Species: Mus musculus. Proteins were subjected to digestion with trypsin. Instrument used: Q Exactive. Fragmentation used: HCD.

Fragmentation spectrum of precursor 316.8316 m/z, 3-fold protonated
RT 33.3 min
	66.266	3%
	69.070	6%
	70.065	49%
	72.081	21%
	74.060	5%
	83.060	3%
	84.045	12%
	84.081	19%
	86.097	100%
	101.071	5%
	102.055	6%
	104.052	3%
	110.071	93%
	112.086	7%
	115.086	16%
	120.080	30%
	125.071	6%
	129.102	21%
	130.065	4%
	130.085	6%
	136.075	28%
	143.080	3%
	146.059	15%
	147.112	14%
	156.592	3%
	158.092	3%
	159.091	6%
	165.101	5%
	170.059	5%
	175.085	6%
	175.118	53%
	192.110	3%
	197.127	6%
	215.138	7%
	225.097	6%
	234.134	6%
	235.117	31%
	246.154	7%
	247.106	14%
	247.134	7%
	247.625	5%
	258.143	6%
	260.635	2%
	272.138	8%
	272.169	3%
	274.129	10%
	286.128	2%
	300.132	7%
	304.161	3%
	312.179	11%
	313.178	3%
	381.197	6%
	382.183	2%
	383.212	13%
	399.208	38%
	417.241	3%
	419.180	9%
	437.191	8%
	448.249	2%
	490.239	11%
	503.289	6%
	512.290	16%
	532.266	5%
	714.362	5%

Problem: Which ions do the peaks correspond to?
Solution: 175.118 (y(1)); 312.179 (y(2)); 156.592 (y(2)^2+); 399.208 (y(3)); 512.290 (y(4)); 714.362 (y(5)); 235.117 (b(2)); 437.191 (b(3)); 158.092 (y(1)-17); 381.197 (y(3)-18); 382.183 (y(3)-17); 419.180 (b(3)-18); 532.266 (b(4)-18); 225.097 (internal-SH); 272.138 (internal-PW[Oxidation]-28); 300.132 (internal-PW[Oxidation]); 70.065 (P immonium); 86.097 (L/I immonium); 110.071 (H immonium); 112.086 (R-17 immonium); 159.091 (W immonium)

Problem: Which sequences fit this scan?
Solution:
#1 HPW[Oxidation]ISHR (0.90)